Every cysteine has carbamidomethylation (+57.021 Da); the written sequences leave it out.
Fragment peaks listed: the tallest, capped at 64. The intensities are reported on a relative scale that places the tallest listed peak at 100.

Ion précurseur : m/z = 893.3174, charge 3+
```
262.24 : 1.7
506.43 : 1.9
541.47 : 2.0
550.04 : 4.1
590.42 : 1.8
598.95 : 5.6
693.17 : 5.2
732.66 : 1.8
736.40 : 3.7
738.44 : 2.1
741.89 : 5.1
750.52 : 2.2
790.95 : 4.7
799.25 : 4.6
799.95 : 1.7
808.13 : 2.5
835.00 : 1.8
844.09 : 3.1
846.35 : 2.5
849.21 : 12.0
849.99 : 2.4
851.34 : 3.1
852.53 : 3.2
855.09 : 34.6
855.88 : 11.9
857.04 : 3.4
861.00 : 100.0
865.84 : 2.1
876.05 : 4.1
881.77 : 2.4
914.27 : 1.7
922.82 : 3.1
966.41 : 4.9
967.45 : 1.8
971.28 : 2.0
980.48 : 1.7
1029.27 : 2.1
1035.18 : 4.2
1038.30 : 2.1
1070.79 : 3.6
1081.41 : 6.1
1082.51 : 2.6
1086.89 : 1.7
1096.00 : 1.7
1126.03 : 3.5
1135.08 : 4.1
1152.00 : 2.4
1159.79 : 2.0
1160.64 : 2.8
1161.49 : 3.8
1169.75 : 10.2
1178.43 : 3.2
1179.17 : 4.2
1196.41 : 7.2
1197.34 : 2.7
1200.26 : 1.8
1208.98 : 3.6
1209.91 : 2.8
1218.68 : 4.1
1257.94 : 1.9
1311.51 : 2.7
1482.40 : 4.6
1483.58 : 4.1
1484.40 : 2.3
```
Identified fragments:
- 550.04: b10-H3PO4^2
- 693.17: b13-H3PO4^2
- 736.40: y6
- 738.44: b6
- 750.52: b14-H3PO4^2
- 808.13: b15-H3PO4^2
- 849.21: y22-H2O^3
- 851.34: y7
- 861.00: prec-H3PO4^3
- 922.82: b17-H3PO4^2
- 966.41: y8
- 967.45: y8 M+1
- 1029.27: b18^2
- 1035.18: y18^2
- 1135.08: y20^2
- 1159.79: b21-H3PO4^2
- 1169.75: y21-H3PO4^2
- 1208.98: b21^2
- 1218.68: y21^2
- 1311.51: y11
Suggested sequence: NKS[+79.9663]EAKDDLDGNDDDDDDDDEDK (prob. 99%)
Mods: phosphorylation on S3 | Molecular formula: C98H149N28O58P | Monoisotopic mass: 2676.9308 Da | Intensity explained: 51% | Cleavages seen: 10 of 22 | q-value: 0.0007 | Residues whose order the peaks leave open: N1-K2, E4-A5, D7-N12, D19-E21, D22-K23

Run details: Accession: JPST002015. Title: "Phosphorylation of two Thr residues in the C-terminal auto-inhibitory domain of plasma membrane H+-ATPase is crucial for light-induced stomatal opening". Biological source: Arabidopsis thaliana. Protease: trypsin. Run on LTQ Orbitrap. Fragment tolerance: 0.5 m/z.